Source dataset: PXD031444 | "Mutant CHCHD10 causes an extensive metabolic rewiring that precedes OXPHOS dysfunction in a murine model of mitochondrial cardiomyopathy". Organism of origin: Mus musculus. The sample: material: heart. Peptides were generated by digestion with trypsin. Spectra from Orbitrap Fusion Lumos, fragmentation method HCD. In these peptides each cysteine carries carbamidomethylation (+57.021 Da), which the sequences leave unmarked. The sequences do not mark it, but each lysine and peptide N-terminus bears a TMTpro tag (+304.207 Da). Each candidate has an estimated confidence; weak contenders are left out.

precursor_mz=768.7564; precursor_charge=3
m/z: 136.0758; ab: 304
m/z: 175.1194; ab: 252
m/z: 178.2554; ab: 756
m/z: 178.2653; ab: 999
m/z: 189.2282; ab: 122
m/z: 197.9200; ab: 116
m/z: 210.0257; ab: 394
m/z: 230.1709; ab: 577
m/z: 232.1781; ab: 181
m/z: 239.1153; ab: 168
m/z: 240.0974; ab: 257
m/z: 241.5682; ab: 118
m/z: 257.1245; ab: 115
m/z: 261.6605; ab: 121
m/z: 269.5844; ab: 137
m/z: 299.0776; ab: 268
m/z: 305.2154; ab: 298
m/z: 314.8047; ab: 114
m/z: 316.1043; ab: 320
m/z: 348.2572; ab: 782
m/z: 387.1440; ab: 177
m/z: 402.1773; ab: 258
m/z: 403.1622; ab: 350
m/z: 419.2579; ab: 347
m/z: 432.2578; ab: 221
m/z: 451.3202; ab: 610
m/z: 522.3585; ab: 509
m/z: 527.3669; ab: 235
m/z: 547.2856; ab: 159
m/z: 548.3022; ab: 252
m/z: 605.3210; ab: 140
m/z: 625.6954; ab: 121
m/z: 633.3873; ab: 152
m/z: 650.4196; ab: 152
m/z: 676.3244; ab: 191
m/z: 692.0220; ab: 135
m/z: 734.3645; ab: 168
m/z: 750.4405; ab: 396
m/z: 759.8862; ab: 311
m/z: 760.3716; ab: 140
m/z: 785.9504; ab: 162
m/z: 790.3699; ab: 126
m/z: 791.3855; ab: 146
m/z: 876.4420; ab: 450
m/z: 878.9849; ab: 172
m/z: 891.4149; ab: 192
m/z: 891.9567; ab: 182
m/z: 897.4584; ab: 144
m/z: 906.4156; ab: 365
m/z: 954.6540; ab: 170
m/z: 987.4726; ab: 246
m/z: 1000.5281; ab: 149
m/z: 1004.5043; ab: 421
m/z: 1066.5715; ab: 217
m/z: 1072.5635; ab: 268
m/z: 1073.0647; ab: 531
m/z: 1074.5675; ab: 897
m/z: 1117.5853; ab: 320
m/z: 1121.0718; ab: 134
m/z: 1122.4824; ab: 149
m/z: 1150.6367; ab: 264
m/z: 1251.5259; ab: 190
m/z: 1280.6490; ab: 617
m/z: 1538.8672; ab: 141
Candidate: NEGEGDSEEVKAK, probability 0.99
Modified residues: only the fixed ones; Formula: C79[13C]21H165N19[15N]6O35; Calculated monoisotopic mass: 2303.2427 Da; Intensity explained: 23%; Backbone bonds with an ion: 11 of 12; From protein: CAAX prenyl protease 1 homolog (Zmpste24, Q80W54); Taxon: Mus musculus
Ions assigned: {"intact tag": 305.2154, "b1": 419.2579, "y1": 451.3202, "y2": 522.3585, "y4²⁺": 527.3669, "b2": 548.3022, "b3": 605.3210, "b4": 734.3645, "y9²⁺": 785.9504, "b5": 791.3855, "y11²⁺": 878.9849, "b11²⁺": 891.9567, "b6": 906.4156, "y3": 954.6540, "b8": 1122.4824, "b9": 1251.5259}